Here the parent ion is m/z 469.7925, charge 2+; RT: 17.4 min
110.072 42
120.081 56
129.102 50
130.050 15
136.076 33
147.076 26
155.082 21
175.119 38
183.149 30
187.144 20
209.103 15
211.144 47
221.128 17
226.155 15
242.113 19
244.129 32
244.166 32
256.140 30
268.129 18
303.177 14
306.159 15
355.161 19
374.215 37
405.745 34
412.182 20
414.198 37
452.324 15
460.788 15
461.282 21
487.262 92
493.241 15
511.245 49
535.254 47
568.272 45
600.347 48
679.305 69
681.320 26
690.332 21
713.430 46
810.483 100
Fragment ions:
* 810.48 = y7
* 487.26 = y4
* 600.35 = y5
* 713.43 = y6
* 175.12 = y1
* 405.75 = y7^2
* 461.28 = precursor-NH3^2
* 452.32 = b4
* 226.16 = b2
* 460.79 = precursor-H2O^2
Potential peptides: {"KPIIPQSR": "secure"}
Modifications: none
Explained intensity: 32%
Backbone bonds with an ion: 5 of 7
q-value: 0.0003
Source protein: Ribosome biogenesis protein NOP53 (A0A0F7SPW4)
Position in protein: 421-428
Species: Phaffia rhodozyma
Neutral mass: 937.570 Da
Residues whose order the peaks leave open: P5-S7

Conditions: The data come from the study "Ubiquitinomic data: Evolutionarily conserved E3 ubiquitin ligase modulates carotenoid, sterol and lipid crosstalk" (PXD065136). The sample was sourced from Phaffia rhodozyma. Digestion protease: trypsin. Acquisition: HCD on Q Exactive HF-X.